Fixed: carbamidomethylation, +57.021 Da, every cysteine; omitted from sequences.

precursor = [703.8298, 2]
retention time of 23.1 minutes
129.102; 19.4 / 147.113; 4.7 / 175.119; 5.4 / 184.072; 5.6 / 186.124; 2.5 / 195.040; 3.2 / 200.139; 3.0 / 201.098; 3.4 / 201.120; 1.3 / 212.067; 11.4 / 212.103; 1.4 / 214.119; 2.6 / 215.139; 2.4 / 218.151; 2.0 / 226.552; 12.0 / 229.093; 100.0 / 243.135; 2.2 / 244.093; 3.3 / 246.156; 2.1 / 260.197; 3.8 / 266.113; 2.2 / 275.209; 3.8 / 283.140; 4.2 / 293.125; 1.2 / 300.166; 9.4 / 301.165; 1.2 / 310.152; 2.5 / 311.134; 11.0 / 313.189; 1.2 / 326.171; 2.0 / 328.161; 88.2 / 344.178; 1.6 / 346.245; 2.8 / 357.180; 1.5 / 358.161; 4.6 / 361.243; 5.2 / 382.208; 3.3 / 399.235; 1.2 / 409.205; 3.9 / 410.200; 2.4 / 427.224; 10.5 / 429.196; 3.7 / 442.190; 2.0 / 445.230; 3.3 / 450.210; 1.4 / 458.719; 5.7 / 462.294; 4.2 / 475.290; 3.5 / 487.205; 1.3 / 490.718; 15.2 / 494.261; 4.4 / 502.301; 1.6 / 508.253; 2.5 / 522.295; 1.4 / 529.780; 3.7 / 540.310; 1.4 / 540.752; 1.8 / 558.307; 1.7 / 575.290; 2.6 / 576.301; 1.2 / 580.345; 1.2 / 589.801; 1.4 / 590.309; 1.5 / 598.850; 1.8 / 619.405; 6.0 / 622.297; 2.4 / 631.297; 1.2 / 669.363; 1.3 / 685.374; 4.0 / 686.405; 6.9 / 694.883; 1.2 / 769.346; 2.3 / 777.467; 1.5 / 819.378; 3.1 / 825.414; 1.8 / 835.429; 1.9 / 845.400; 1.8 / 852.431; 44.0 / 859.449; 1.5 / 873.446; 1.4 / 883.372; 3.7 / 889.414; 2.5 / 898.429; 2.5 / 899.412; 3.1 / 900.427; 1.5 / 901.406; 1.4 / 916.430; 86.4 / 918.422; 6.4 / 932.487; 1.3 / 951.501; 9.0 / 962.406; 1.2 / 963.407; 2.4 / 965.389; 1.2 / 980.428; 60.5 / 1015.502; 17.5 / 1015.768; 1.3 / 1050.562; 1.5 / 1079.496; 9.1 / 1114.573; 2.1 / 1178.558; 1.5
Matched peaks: 175.119 = y1 +R, 508.253 = y4 +VM[Oxidation]S, 622.297 = y5 +N, 883.372 = y7 +NM[Oxidation], 442.190 = y7^2+, 980.428 = y8 +P, 490.718 = y8^2+, 1079.496 = y9 +V, 1178.558 = y10 +V, 229.093 = b2 +NN, 328.161 = b3 +V, 427.224 = b4 +V, 899.412 = b8, 819.378 = y7-CH4SO, 916.430 = y8-CH4SO, 963.407 = y8-NH3, 458.719 = y8-CH4SO^2+, 1015.502 = y9-CH4SO, 1114.573 = y10-CH4SO, 212.067 = b2-NH3, 310.152 = b3-H2O, 311.134 = b3-NH3, 410.200 = b4-NH3, 201.098 = a2, 300.166 = a3, 399.235 = a4, 186.124 = int NV-CO, 212.103 = int PN, 214.119 = int NV, 313.189 = int NVV
Proposed peptide: NNVVPNM[Oxidation]NVM[Oxidation]SR
Confidence: 0.99
PTMs: oxidation on M7 and oxidation on M10 | Formula: C55H95N19O20S2 | Precursor mass error: +0.6 ppm | Share of listed intensity explained: 65% | Backbone bonds with an ion: 7 of 11 | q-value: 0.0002 | Organism: Fervidobacterium pennivorans | Residues the ladder does not order: N6-M7, V9-S11

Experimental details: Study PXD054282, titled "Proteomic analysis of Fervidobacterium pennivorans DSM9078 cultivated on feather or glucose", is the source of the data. The material is from Fervidobacterium pennivorans DSM 9078. Recorded for this sample: strain: DSM 9078; genome: CP003260. Proteolysis: trypsin. Source instrument: Orbitrap Exploris 480.